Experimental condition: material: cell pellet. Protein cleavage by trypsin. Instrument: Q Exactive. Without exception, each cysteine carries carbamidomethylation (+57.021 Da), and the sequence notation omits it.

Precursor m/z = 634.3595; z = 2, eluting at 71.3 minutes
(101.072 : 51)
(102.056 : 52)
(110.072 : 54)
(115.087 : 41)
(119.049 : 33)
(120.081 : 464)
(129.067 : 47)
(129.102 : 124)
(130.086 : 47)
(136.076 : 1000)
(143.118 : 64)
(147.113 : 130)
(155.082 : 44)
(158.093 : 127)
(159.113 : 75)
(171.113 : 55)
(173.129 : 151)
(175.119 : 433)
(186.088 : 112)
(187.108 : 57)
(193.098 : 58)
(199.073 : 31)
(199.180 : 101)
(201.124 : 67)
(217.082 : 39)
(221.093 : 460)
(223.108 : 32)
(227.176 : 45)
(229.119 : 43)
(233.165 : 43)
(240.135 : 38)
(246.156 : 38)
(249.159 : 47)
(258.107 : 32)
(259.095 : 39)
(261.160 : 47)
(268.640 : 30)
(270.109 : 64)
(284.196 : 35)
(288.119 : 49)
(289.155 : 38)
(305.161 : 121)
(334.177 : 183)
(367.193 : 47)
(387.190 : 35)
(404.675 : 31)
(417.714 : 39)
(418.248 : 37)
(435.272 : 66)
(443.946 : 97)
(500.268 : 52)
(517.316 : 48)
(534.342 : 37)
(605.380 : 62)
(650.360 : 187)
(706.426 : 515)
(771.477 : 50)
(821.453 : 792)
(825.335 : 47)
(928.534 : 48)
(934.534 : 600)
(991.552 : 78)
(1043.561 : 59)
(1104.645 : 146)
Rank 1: YGLLDTAVLFR
Confidence: 0.99
Elemental formula: C60H94N14O16
Error: +5.7 ppm
Share of listed intensity explained: 74%
Measured neutral mass: 1266.704 Da
Explained peaks: y1 at 175.119, y3 at 435.272, y4 at 534.342, y5 at 605.380, y6 at 706.426, y7 at 821.453, y8 at 934.534, y10 at 1104.645, b2 at 221.093, b3 at 334.177, y1-NH3 at 158.093, y2-NH3 at 305.161, y3-NH3 at 418.248, y4-NH3 at 517.316, a2 at 193.098, int GL-CO at 143.118, int GL at 171.113, int DT-H2O at 199.073, int LL-CO at 199.180, int LD-CO at 201.124, int DT at 217.082, int LL at 227.176, int LD at 229.119, int LF-CO at 233.165, int LF at 261.160, int DTA-H2O at 270.109, int GLL at 284.196, int DTA at 288.119, int DTAV at 387.190, imm F at 120.081, imm Y at 136.076